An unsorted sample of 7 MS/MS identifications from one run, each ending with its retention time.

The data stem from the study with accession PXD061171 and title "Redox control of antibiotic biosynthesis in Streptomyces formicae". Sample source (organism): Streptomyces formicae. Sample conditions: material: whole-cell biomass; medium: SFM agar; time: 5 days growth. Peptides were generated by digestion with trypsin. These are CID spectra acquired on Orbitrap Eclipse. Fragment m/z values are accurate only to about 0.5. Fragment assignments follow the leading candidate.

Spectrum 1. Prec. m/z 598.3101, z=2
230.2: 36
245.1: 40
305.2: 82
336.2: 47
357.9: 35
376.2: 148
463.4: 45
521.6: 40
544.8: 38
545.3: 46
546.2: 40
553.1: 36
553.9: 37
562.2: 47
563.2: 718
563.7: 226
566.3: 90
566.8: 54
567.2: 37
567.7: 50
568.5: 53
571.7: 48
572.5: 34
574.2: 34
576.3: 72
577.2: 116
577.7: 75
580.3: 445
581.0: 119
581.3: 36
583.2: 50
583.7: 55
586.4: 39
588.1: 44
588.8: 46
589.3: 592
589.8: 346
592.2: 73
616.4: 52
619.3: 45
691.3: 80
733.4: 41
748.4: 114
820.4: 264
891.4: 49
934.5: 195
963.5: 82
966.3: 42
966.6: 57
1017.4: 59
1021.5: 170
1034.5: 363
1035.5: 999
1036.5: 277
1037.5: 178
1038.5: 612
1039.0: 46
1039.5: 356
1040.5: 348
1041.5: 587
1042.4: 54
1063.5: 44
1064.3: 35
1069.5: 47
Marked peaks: 562.2 is y_5, 619.3 is y_6 +G, 733.4 is y_7 +N, 820.4 is y_8 +S, 376.2 is b_1 +(+304.21)-A, 463.4 is b_2 +S, 577.2 is b_3 +N, 691.3 is b_5 +GG, 748.4 is b_6 +G, 934.5 is b_7 +W, 1021.5 is b_8 +S, 545.3 is y_5-NH3, 616.4 is b_4-H2O, 589.3 is precursor-H2O++
Best hit: (+304.21)-ASNGGGWSR
Assignment confidence: 99%
RT (min): 39.8

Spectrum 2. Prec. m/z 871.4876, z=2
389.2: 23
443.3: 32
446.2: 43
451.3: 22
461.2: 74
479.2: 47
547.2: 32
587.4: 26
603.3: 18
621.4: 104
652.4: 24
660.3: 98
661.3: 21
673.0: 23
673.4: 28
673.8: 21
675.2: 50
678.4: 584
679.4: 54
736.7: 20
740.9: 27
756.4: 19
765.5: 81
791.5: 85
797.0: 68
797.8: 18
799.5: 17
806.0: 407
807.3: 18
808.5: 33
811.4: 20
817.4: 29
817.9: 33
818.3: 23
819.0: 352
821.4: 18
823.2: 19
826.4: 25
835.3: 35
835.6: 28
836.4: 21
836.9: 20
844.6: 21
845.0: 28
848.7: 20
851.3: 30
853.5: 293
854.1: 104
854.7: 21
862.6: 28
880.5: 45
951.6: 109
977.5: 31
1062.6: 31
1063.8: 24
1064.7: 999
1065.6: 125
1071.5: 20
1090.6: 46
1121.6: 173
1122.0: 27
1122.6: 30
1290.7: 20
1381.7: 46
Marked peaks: 621.4 is y_5, 678.4 is y_6 +G, 791.5 is y_7 +I, 977.5 is y_9 +DA, 1090.6 is y_10 +L, 1290.7 is y_12 +TV, 652.4 is b_3 +(+304.21)-FTV, 765.5 is b_4 +L, 880.5 is b_5 +D, 951.6 is b_6 +A, 1064.7 is b_7 +I, 1121.6 is b_8 +G, 1381.7 is b_10 +PY, 660.3 is y_6-H2O, 844.6 is y_8-H2O, 679.4 is y_6 13C, 1065.6 is b_7 13C
Best hit: (+304.21)-FTVLDAIGPYQTL
Assignment confidence: 99%
RT (min): 105.1

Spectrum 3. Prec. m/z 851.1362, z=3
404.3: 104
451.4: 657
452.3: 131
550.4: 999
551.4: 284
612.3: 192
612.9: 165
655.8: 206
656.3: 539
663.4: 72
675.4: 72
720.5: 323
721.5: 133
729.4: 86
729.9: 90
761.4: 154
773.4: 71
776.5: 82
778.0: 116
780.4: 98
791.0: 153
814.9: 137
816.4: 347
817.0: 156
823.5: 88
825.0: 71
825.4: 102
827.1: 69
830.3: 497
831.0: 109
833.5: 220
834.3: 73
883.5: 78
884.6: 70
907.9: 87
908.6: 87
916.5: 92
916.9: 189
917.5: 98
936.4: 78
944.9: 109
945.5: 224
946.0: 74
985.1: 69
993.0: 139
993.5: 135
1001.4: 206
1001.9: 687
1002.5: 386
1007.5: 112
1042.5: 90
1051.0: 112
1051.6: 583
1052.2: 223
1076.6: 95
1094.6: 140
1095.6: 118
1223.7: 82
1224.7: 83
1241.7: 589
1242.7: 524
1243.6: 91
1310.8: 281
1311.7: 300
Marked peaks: 451.4 is y_1 +K(+304.21), 550.4 is y_2 +V, 663.4 is y_3 +I, 720.5 is y_4 +G, 883.5 is y_5 +Y, 1310.8 is y_9, 656.3 is y_9++, 729.4 is y_10++ +F, 773.4 is y_11++ +S, 816.4 is y_12++ +S, 404.3 is b_1 +(+304.21)-V, 675.4 is b_4 +LGT, 776.5 is b_5 +T, 1007.5 is b_8 +SGS, 1094.6 is b_9 +S, 1241.7 is b_10 +F, 916.9 is b_15++, 944.9 is b_16++ +G, 1001.9 is b_17++ +I, 1051.0 is b_18++ +V, 1076.6 is b_9-H2O, 1223.7 is b_10-H2O, 452.3 is y_1 13C, 551.4 is y_2 13C, 721.5 is y_4 13C, 1242.7 is b_10 13C
Best hit: (+304.21)-VLGTTSGSSFPTNDYGIVK(+304.21)
Assignment confidence: 99%
RT (min): 81.4

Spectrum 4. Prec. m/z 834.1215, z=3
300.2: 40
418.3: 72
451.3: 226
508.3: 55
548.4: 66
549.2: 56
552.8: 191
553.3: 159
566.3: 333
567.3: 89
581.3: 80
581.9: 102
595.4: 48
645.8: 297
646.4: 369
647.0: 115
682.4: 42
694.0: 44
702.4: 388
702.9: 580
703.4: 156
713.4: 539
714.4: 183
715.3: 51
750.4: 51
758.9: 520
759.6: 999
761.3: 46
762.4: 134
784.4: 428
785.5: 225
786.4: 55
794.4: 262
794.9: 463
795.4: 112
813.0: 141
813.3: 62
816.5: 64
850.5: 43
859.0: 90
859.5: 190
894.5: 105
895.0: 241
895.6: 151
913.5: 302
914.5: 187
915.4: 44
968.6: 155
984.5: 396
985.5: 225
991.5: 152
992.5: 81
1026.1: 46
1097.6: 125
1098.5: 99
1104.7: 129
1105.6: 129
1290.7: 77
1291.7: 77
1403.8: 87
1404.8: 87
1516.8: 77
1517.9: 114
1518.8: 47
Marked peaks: 451.3 is y_1 +K(+304.21), 566.3 is y_2 +D, 713.4 is y_3 +M(+15.99), 784.4 is y_4 +A, 913.5 is y_5 +E, 984.5 is y_6 +A, 1097.6 is y_7 +I, 418.3 is b_1 +(+304.21)-I, 762.4 is b_5, 991.5 is b_7 +TQ, 1104.7 is b_8 +I, 552.8 is b_8++, 581.3 is b_9++ +G, 1290.7 is b_10 +E, 645.8 is b_10++, 1403.8 is b_11 +L, 702.4 is b_11++, 1516.8 is b_12 +I, 758.9 is b_12++, 794.9 is b_13++ +A, 859.0 is b_14++ +E, 895.0 is b_15++ +A, 567.3 is y_2 13C, 714.4 is y_3 13C, 785.5 is y_4 13C, 914.5 is y_5 13C, 985.5 is y_6 13C, 992.5 is b_7 13C, 1098.5 is y_7 13C, 1291.7 is b_10 13C, 1404.8 is b_11 13C
Best hit: (+304.21)-ISAADTQIGELIAEAM(+15.99)DK(+304.21)
Assignment confidence: 99%
RT (min): 97.9

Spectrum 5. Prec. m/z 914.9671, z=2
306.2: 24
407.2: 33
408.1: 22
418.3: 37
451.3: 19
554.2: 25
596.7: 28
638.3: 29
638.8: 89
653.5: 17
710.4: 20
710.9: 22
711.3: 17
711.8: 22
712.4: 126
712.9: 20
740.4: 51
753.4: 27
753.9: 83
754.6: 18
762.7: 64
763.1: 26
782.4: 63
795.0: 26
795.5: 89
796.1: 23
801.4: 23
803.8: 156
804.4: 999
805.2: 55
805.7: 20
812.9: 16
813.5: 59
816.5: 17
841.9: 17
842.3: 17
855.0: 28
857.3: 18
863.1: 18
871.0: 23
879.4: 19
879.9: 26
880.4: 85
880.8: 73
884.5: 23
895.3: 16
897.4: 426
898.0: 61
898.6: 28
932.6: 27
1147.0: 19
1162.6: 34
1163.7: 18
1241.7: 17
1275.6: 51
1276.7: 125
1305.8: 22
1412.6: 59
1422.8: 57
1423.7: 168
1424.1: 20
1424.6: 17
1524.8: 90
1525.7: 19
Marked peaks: 306.2 is y_2 +TW, 407.2 is y_3 +T, 554.2 is y_4 +F, 782.4 is y_6 +DL, 897.4 is y_7 +D, 418.3 is b_1 +(+304.21)-I, 932.6 is b_6, 1162.6 is b_8 +DD, 1275.6 is b_9 +L, 1422.8 is b_10 +F, 879.4 is y_7-H2O, 801.4 is b_5-H2O, 1163.7 is b_8 13C
Best hit: (+304.21)-ISGEQLDDLFTTW
Assignment confidence: 99%
RT (min): 106.4

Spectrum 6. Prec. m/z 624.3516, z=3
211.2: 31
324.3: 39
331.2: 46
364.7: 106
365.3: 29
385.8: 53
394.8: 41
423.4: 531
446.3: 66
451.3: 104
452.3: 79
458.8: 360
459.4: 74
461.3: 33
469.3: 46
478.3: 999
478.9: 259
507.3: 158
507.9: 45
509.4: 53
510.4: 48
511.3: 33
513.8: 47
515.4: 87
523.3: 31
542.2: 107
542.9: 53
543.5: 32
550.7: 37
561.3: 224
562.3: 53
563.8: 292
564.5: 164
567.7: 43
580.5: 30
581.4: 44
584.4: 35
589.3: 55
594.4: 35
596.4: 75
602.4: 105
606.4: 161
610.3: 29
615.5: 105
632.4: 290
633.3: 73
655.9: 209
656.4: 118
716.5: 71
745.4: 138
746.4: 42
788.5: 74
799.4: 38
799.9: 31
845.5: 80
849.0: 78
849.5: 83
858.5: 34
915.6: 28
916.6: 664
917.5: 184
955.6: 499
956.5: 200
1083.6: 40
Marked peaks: 331.2 is y_3 +GVR, 446.3 is y_4 +D, 561.3 is y_5 +D, 632.4 is y_6 +A, 745.4 is y_7 +L, 858.5 is y_8 +L, 955.6 is y_9 +P, 478.3 is y_9++, 513.8 is y_10++ +A, 1083.6 is y_11 +G, 542.2 is y_11++, 515.4 is b_2 +(+304.21)-PL, 602.4 is b_3 +S, 788.5 is b_4 +W, 845.5 is b_5 +G, 423.4 is b_5++, 916.6 is b_6 +A, 458.8 is b_6++, 507.3 is b_7++ +P, 563.8 is b_8++ +L, 655.9 is b_10++ +LA, 849.0 is b_14++, 584.4 is b_3-H2O, 562.3 is y_5 13C, 633.3 is y_6 13C, 746.4 is y_7 13C, 917.5 is b_6 13C, 956.5 is y_9 13C
Best hit: (+304.21)-PLSWGAPLLADDGVR
Assignment confidence: 99%
RT (min): 95.8

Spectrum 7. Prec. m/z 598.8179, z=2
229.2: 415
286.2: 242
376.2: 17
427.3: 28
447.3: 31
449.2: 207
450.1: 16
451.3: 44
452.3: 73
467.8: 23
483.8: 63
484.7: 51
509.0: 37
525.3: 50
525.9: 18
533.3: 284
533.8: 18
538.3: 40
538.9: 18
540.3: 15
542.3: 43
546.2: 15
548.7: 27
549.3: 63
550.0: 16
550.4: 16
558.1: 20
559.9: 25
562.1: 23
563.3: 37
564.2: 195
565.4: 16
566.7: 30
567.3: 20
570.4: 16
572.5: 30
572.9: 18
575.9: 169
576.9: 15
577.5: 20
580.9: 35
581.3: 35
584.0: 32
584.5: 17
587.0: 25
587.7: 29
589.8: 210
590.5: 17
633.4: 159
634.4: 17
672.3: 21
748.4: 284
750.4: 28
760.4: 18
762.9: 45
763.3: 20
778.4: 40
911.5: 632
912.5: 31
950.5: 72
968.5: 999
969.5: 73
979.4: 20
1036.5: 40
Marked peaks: 229.2 is y_2 +PL, 286.2 is y_3 +G, 449.2 is y_4 +Y, 564.2 is y_5 +D, 750.4 is y_6 +W, 447.3 is b_2 +(+304.21)-AA, 633.4 is b_3 +W, 748.4 is b_4 +D, 911.5 is b_5 +Y, 968.5 is b_6 +G, 950.5 is b_6-H2O, 589.8 is precursor-H2O++, 450.1 is y_4 13C, 634.4 is b_3 13C, 912.5 is b_5 13C, 969.5 is b_6 13C
Best hit: (+304.21)-AAWDYGPL
Assignment confidence: 99%
RT (min): 88.6